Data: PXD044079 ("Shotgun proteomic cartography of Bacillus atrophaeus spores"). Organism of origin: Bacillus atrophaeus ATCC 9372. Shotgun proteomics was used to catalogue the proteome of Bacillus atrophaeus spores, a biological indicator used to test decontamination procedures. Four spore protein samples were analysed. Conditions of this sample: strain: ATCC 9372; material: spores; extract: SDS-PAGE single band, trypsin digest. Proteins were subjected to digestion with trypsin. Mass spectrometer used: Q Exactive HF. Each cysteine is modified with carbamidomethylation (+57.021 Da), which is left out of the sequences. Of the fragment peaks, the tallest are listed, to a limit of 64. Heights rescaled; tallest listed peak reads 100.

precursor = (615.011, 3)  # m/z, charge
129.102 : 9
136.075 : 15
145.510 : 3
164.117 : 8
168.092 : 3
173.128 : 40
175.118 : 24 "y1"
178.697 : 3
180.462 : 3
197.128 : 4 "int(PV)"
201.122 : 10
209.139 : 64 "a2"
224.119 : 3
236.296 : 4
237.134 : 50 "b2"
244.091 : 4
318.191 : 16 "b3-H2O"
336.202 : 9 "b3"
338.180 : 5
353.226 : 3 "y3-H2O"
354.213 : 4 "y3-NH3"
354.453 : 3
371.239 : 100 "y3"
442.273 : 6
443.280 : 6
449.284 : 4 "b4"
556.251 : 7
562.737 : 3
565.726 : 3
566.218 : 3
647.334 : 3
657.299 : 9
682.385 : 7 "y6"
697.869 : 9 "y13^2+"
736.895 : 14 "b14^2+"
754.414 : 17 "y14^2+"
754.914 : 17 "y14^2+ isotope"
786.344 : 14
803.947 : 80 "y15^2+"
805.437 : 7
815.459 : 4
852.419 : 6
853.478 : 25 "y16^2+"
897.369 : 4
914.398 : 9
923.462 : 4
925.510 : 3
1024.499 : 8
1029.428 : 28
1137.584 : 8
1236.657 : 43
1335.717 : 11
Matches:
#1 HVVITAGPTREPVDPVR	probable, 90%
Molecular formula: C81H135N25O24; Monoisotopic mass: 1842.0112 Da; Matched intensity: 60%; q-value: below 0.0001; Neutral mass: 1842.011 Da